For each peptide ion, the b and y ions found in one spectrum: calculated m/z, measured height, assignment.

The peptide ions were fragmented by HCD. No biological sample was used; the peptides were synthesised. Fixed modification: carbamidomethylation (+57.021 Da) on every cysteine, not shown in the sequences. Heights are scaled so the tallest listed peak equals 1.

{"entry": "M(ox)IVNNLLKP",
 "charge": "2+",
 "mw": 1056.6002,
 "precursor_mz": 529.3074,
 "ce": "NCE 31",
 "mz_values": [116.0706, 244.1656, 261.1267, 357.2496, 360.1952, 584.3766, 588.2810, 698.4196, 701.3651, 797.4880],
 "intensity_values": [1.00, 0.69, 0.28, 0.12, 0.19, 0.10, 0.17, 0.20, 0.34, 0.48],
 "ann": ["y1", "y2", "b2", "y3", "b3", "y5", "b5", "y6", "b6", "y7"]}

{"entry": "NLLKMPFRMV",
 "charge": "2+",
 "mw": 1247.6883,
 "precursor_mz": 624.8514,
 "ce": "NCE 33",
 "mz_values": [228.1343, 341.2183, 405.2278, 454.7459, 511.2879, 552.2963, 567.8300, 600.3538, 649.3490, 780.3895, 908.4845, 1021.5685],
 "intensity_values": [0.60, 0.29, 0.04, 0.06, 0.06, 0.03, 0.03, 0.08, 1.00, 0.97, 0.84, 0.49],
 "ann": ["b2", "b3", "y3", "y7^2+", "y8^2+", "y4", "y9^2+", "b5", "y5", "y6", "y7", "y8"]}

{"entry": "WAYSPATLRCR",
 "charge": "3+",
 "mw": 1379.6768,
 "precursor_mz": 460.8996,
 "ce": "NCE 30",
 "mz_values": [175.1190, 258.1237, 335.1496, 388.7134, 437.2398, 480.7558, 562.2875, 597.8060, 873.4724],
 "intensity_values": [0.06, 0.07, 0.01, 0.02, 0.25, 0.37, 0.83, 1.00, 0.02],
 "ann": ["y1", "b2", "y2", "y6^2+", "y7^2+", "y8^2+", "y9^2+", "y10^2+", "y7"]}

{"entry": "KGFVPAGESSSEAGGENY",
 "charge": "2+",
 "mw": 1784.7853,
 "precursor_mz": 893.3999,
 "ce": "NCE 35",
 "mz_values": [182.0812, 186.1237, 296.1241, 333.1921, 432.2605, 482.1881, 539.2096, 600.3504, 624.2988, 652.8095, 657.3719, 786.4145, 873.4465, 960.4785, 1047.5105, 1176.5531, 1247.5902, 1304.6117, 1361.6332, 1490.6758],
 "intensity_values": [0.23, 0.05, 0.35, 0.11, 1.00, 0.02, 0.03, 0.10, 0.02, 0.03, 0.04, 0.16, 0.07, 0.08, 0.09, 0.18, 0.14, 0.07, 0.03, 0.04],
 "ann": ["y1", "b2", "y2", "b3", "b4", "y4", "y5", "b6", "b13^2+", "b14^2+", "b7", "b8", "b9", "b10", "b11", "b12", "b13", "b14", "b15", "b16"]}

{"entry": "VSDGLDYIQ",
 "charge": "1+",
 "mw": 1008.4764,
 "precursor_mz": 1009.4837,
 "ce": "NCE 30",
 "mz_values": [147.0764, 187.1077, 260.1605, 302.1347, 359.1561, 423.2238, 472.2402, 587.2672, 750.3304, 863.4146],
 "intensity_values": [0.72, 0.10, 0.67, 0.18, 0.39, 0.13, 0.35, 1.00, 0.85, 0.20],
 "ann": ["y1", "b2", "y2", "b3", "b4", "y3", "b5", "b6", "b7", "b8"]}

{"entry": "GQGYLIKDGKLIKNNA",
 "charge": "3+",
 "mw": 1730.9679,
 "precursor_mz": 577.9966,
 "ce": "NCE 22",
 "mz_values": [186.0873, 429.2638, 663.9088, 773.9512, 875.4622],
 "intensity_values": [0.40, 0.80, 0.20, 1.00, 0.20],
 "ann": ["b2", "y8^2+", "y12^2+", "y14^2+", "b8"]}

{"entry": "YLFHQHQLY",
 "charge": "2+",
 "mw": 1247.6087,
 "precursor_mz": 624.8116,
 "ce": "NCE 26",
 "mz_values": [182.0812, 277.1547, 295.1652, 413.2037, 413.7034, 423.2238, 424.2231, 477.7327, 486.7379, 534.2747, 543.2800, 560.2827, 561.2820, 688.3413, 689.3406, 825.4002, 826.3995, 954.4581, 972.4686, 1067.5421, 1085.5527],
 "intensity_values": [0.08, 0.16, 0.12, 0.04, 0.04, 0.03, 0.02, 1.00, 0.17, 0.62, 0.10, 0.05, 0.05, 0.04, 0.05, 0.08, 0.16, 0.11, 0.12, 0.01, 0.01],
 "ann": ["y1", "b2", "y2", "y6^2+", "b6^2+", "y3", "b3", "b7^2+", "y7^2+", "b8^2+", "y8^2+", "y4", "b4", "y5", "b5", "y6", "b6", "b7", "y7", "b8", "y8"]}

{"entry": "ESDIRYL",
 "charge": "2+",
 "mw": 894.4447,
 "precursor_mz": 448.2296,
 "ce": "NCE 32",
 "mz_values": [132.1019, 217.0819, 295.1652, 451.2664, 564.3504, 601.2940, 679.3774, 766.4094],
 "intensity_values": [0.11, 0.02, 0.09, 1.00, 0.64, 0.02, 0.52, 0.17],
 "ann": ["y1", "b2", "y2", "y3", "y4", "b5", "y5", "y6"]}

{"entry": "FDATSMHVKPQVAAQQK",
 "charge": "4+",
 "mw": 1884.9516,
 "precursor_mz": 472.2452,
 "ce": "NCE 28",
 "mz_values": [147.1128, 263.1026, 275.1714, 334.1397, 411.9069, 435.2456, 455.5871, 474.2671, 484.5978, 499.2931, 518.2803, 541.9594, 545.3042, 548.8273, 580.3017, 617.3568, 644.3726, 682.8770, 726.3930, 776.9169, 869.4839, 997.5789],
 "intensity_values": [0.09, 0.25, 0.05, 0.03, 0.09, 0.18, 0.04, 0.09, 0.22, 0.09, 0.33, 0.72, 0.20, 0.11, 1.00, 0.37, 0.13, 0.12, 0.25, 0.14, 0.16, 0.05],
 "ann": ["y1", "b2", "y2", "b3", "y11^3+", "y8^2+", "y12^3+", "y4", "y13^3+", "y9^2+", "y14^3+", "y15^3+", "y5", "y10^2+", "y16^3+", "y11^2+", "y6", "y12^2+", "y13^2+", "y14^2+", "y8", "y9"]}

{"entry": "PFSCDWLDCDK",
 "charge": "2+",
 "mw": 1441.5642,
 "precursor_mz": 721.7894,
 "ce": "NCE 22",
 "mz_values": [147.1128, 245.1284, 262.1397, 332.1605, 422.1704, 492.1911, 537.1973, 599.7288, 607.2181, 650.2814, 673.2630, 793.2974, 836.3607, 906.3815, 951.3876, 1021.4084, 1111.4183, 1181.4391, 1198.4503, 1296.4659, 1345.5188],
 "intensity_values": [0.08, 0.50, 0.06, 0.15, 0.25, 0.06, 0.25, 0.05, 0.28, 0.17, 0.15, 0.07, 0.34, 0.09, 0.14, 0.18, 0.18, 0.02, 1.00, 0.10, 0.26],
 "ann": ["y1", "b2", "y2", "b3", "y3", "b4", "y4", "y9^2+", "b5", "y5", "y10^2+", "b6", "y6", "b7", "y7", "b8", "y8", "b9", "y9", "b10", "y10"]}

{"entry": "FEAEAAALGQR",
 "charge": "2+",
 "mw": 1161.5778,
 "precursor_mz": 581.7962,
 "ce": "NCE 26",
 "mz_values": [175.1190, 277.1183, 303.1775, 348.1554, 360.1990, 443.7407, 473.2831, 477.1980, 508.2620, 544.3202, 548.2351, 615.3573, 619.2722, 686.3944, 690.3093, 803.3934, 815.4370, 886.4741, 1015.5167],
 "intensity_values": [0.04, 0.77, 0.03, 0.28, 0.27, 0.02, 0.21, 0.12, 0.01, 0.37, 0.07, 0.49, 0.06, 0.58, 0.05, 0.02, 0.34, 1.00, 0.06],
 "ann": ["y1", "b2", "y2", "b3", "y3", "y9^2+", "y4", "b4", "y10^2+", "y5", "b5", "y6", "b6", "y7", "b7", "b8", "y8", "y9", "y10"]}

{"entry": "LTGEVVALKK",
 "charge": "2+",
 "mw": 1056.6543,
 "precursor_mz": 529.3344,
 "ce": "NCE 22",
 "mz_values": [147.1128, 215.1390, 272.1605, 275.2078, 388.2918, 401.2031, 422.2686, 459.3289, 472.7924, 500.2715, 558.3973, 599.3399, 657.4658, 670.3770, 783.4611, 786.5084, 843.5298, 944.5775],
 "intensity_values": [0.19, 0.83, 0.02, 0.11, 0.05, 0.15, 0.51, 0.13, 0.73, 0.09, 0.26, 0.05, 0.22, 0.05, 0.08, 0.05, 1.00, 0.21],
 "ann": ["y1", "b2", "b3", "y2", "y3", "b4", "y8^2+", "y4", "y9^2+", "b5", "y5", "b6", "y6", "b7", "b8", "y7", "y8", "y9"]}

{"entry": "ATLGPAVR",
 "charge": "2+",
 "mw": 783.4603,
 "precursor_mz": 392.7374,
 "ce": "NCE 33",
 "mz_values": [173.0921, 175.1190, 221.6423, 250.1530, 274.1874, 343.1976, 345.2245, 442.2773, 499.2987, 612.3828, 713.4304],
 "intensity_values": [0.20, 0.24, 0.24, 0.02, 0.04, 0.02, 0.07, 0.36, 1.00, 0.61, 0.03],
 "ann": ["b2", "y1", "y4^2+", "y5^2+", "y2", "b4", "y3", "y4", "y5", "y6", "y7"]}

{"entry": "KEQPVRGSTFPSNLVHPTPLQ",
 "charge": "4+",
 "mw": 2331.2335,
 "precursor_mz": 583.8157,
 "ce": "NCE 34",
 "mz_values": [147.0764, 258.1448, 260.1605, 357.2133, 386.2034, 483.2562, 492.2671, 555.3137, 565.8013, 584.3127, 593.3163, 614.3276, 625.6672, 657.8437, 659.3498, 691.7007, 692.3726, 714.8651, 729.3954, 771.4072, 820.9414, 889.4708, 988.5211, 1105.6000, 1130.5953],
 "intensity_values": [1.00, 0.03, 0.05, 0.06, 0.05, 0.03, 0.09, 0.02, 0.21, 0.12, 0.32, 0.04, 0.03, 0.04, 0.29, 0.04, 0.04, 0.19, 0.06, 0.25, 0.32, 0.22, 0.02, 0.02, 0.06],
 "ann": ["y1", "b2", "y2", "y3", "b3", "b4", "b9^2+", "y5", "b10^2+", "y16^3+", "b16^3+", "b11^2+", "b17^3+", "b12^2+", "b18^3+", "b19^3+", "y6", "b13^2+", "b20^3+", "b14^2+", "b15^2+", "b16^2+", "b18^2+", "y10", "b10"]}